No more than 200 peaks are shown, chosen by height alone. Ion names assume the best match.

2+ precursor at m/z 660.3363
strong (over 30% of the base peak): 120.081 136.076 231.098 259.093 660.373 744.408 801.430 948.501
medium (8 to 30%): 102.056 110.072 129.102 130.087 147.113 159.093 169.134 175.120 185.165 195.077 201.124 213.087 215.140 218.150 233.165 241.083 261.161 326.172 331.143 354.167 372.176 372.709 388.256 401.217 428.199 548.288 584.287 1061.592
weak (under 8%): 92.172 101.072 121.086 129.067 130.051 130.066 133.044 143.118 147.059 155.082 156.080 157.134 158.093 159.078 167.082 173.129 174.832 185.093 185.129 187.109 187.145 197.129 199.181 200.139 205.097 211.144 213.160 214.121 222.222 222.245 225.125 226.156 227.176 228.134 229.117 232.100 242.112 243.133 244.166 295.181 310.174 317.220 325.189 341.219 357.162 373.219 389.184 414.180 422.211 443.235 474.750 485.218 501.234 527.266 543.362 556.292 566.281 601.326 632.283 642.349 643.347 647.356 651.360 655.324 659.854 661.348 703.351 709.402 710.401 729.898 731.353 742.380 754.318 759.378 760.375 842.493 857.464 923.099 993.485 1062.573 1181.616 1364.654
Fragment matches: a1 at 102.056, Imm-F at 120.081, Imm-F 13C at 121.086, y1-H2O at 129.102, y1-NH3 at 130.087, Imm-C(cam) at 133.044, y1 at 147.113, int(GP) at 155.082, int(PV-CO) at 169.134, int(PV) at 197.129, y2-H2O at 200.139, y2-NH3 at 201.124, int(FG) at 205.097, int(EI-CO) at 215.140, y2 at 218.150, int(EI-H2O) at 225.125, a2 at 231.098, a2 13C at 232.100, int(IF-CO) at 233.165, b2-H2O at 241.083, int(EI) at 243.133, b2 at 259.093, int(IF) at 261.161, y3 at 317.220, int(VC[Carbamidomethyl]A) at 331.143, b3-H2O at 354.167, int(PVC[Carbamidomethyl]) at 357.162, b3 at 372.176, y7++ at 372.709, y4 at 388.256, y8++ at 401.217, int(GPVC[Carbamidomethyl]) at 414.180, int(PVC[Carbamidomethyl]A) at 428.199, y9++ at 474.750, b4-H2O at 501.234, int(PVC[Carbamidomethyl]AV) at 527.266, y5 at 548.288, y6 at 647.356, y7 at 744.408, y8 at 801.430, y9 at 948.501, y10 at 1061.592
First choice: EEIFGPVC[Carbamidomethyl]AVAK
Probability correct: 0.99
Modified residues: carbamidomethylation on C8
Formula: C59H94N14O18S
Calculated monoisotopic mass: 1318.6591 Da
Bond coverage: 10 of 11
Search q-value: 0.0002
Organism: Sordaria macrospora
Precursor neutral mass: 1318.658 Da
Order taken from the database: none

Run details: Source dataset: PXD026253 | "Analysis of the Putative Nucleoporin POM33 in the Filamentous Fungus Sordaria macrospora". Source organism: Sordaria macrospora. The sample: material: mycelium; medium: biomalt maize medium (BMM), liquid; time: 3 days growth; extract: anti-TagRFP-T pulldown, in-gel tryptic digest. Protease: trypsin. Acquired on Q Exactive HF. Multiply charged fragments may be listed at their singly charged m/z, since the data were charge-deconvoluted.